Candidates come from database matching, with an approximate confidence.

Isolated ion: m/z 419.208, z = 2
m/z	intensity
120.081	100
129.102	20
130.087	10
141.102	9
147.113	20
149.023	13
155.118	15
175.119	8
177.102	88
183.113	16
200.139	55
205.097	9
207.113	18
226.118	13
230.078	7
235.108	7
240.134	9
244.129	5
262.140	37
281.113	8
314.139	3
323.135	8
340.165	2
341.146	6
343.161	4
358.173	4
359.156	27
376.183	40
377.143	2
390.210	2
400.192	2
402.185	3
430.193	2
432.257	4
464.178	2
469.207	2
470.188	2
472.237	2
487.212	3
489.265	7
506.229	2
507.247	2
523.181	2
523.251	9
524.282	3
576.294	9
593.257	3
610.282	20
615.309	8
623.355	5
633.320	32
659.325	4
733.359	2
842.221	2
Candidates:
1. GFGSLNDK, probability 0.80
2. NISFNDK, probability 0.20
Observed mass: 836.401 Da
Peak assignments (top candidate):
120.081	Imm-F
177.102	a2
376.183	y3
262.140	y2
633.320	y6
359.156	y3-NH3
147.113	y1
129.102	y1-H2O
130.087	y1-NH3
576.294	y5
205.097	b2
615.309	y6-H2O
489.265	y4
230.078	ND internal
244.129	y2-H2O
358.173	y3-H2O
343.161	LND internal
472.237	y4-NH3
430.193	SLND internal

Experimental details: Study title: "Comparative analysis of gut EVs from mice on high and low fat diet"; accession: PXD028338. Material from Mus musculus was analysed. Recorded for this sample: material: small intestine-derived extracellular vesicles; treatment: high-fat diet; extract: ultracentrifugation and sucrose cushion EV pellet. The protease here was trypsin. The mass spectrometer was Q Exactive HF.